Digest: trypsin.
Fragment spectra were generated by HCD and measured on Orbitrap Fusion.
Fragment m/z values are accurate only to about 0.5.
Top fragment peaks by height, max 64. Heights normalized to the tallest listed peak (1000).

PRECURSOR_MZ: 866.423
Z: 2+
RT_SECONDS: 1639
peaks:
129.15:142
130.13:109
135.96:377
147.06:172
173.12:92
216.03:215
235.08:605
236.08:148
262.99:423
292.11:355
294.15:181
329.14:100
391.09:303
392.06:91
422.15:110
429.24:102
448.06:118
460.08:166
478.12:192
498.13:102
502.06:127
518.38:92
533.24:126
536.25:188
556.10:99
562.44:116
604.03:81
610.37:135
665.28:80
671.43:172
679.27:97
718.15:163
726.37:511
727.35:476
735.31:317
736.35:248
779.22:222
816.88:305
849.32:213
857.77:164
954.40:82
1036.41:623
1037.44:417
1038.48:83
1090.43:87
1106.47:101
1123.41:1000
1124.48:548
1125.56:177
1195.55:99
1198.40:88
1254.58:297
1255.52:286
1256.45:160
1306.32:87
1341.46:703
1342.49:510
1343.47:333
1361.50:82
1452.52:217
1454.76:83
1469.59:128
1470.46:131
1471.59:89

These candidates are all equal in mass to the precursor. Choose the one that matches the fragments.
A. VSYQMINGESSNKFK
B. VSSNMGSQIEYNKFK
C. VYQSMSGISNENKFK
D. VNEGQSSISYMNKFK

C, VYQSMSGISNENKFK.

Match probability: 99%
Assigned peaks: 1123.41 y10+; 1341.46 y12+; 1036.41 y9+; 235.08 a2+; 1124.48 y10+ iso1; 726.37 y13-H2O++; 1342.49 y12+ iso1; 262.99 b2+; 1037.44 y9+ iso1; 135.96 Imm-Y; 735.31 y13++; 816.88 y14++; 391.09 b3+; 1254.58 y11+; 1255.52 y11+ iso1; 779.22 y6+; 1452.52 y13-NH3+; 849.32 y7-NH3+ or b8-NH3+; 478.12 b4+; 536.25 y4+; 294.15 y2+; 671.43 y12++; 147.06 y1+; 460.08 b4-H2O+; 1470.46 y13+ iso1; 1469.59 y13+; 562.44 y10++; 422.15 y3+; 1106.47 y10-NH3+; 679.27 b6-NH3+; 392.06 b3+ iso1; 665.28 y5+